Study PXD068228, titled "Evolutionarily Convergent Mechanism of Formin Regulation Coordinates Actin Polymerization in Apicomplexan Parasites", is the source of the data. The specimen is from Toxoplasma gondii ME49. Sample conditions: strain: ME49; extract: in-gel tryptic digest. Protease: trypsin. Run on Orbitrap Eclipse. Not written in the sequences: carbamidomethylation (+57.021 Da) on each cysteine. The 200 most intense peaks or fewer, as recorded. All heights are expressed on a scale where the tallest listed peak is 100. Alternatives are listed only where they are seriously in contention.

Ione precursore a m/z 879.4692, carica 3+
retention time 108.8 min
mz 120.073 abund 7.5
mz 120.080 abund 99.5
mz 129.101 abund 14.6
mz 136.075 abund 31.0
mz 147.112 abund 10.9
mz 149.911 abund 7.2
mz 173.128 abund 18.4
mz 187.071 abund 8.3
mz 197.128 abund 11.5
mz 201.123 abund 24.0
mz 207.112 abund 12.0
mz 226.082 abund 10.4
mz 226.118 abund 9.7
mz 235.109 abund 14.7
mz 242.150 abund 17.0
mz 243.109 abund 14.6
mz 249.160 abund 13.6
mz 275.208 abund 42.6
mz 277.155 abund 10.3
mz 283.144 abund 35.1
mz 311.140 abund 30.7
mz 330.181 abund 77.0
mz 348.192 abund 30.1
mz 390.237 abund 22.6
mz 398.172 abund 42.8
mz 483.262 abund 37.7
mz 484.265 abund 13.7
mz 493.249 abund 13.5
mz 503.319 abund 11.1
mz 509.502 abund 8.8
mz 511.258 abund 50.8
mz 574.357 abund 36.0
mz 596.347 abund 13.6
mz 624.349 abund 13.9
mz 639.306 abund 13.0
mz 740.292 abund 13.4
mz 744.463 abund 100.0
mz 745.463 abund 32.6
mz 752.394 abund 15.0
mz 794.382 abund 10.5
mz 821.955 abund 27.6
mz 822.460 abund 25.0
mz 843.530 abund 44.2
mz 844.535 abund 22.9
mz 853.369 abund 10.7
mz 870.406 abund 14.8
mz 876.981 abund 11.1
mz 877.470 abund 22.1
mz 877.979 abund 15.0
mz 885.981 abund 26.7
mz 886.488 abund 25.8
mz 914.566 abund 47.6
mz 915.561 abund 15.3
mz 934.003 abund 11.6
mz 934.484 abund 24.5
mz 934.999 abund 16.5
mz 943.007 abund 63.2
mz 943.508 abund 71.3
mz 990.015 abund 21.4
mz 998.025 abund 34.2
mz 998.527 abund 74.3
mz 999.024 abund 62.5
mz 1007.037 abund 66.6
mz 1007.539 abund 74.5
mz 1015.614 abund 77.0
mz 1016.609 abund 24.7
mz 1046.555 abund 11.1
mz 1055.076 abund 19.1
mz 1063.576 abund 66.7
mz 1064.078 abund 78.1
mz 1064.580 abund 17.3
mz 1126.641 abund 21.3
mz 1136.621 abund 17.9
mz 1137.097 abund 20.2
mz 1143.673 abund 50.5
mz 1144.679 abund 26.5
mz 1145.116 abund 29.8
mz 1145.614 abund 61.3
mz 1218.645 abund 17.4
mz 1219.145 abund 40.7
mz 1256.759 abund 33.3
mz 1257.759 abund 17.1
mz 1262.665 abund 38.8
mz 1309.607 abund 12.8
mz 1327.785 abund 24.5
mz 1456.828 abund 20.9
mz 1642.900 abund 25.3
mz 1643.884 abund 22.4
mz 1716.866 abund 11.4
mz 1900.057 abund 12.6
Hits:
1. ISFYIQNQGEEALQTAVGLALDKK (confidence 0.99)
Chemical formula: C118H190N30O38
Calculated monoisotopic mass: 2635.3857 Da
Mass error: +0.0 ppm
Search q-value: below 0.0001
Protein: 2-oxoisovalerate dehydrogenase subunit alpha (TGME49_239490, S8GG59)
Species: Toxoplasma gondii
Stretches of unproven order: I1-S2, G9-E10, G18-L19
Fragment matches:
ion	m/z
imm(F)	120.080
y1-H2O	129.101
imm(Y)	136.075
y1	147.112
a2	173.128
GE internal	187.071
b2	201.123
SF-CO internal	207.112
SF internal	235.109
IQ internal	242.150
QN internal	243.109
YI-CO internal	249.160
y2	275.208
YI internal	277.155
FY-CO internal	283.144
FY internal	311.140
b3-H2O	330.181
b3	348.192
y3	390.237
SFY internal	398.172
a4	483.262
a4 isotope	484.265
b4-H2O	493.249
y4	503.319
b4	511.258
y5	574.357
y7	744.463
y7 isotope	745.463
b6	752.394
y16++	821.955
y16++ isotope	822.460
y8	843.530
y8 isotope	844.535
y17-H2O++	876.981
y17-NH3++	877.470
y17-NH3++ isotope	877.979
y17++	885.981
y17++ isotope	886.488
y9	914.566
y18-H2O++	934.003
y18-NH3++	934.484
y18++	943.007
y18++ isotope	943.508
y19-H2O++	998.025
y19-NH3++	998.527
y19-NH3++ isotope	999.024
y19++	1007.037
y19++ isotope	1007.539
y10	1015.614
y10 isotope	1016.609
y20++	1063.576
y20++ isotope	1064.078
y20++ 2nd isotope	1064.580
y11-NH3	1126.641
y11	1143.673
y11 isotope	1144.679
y21++	1145.116
y21++ isotope	1145.614
y22++	1218.645
y22++ isotope	1219.145
y12	1256.759
y12 isotope	1257.759
b11	1309.607
y13	1327.785
y14	1456.828
y16	1642.900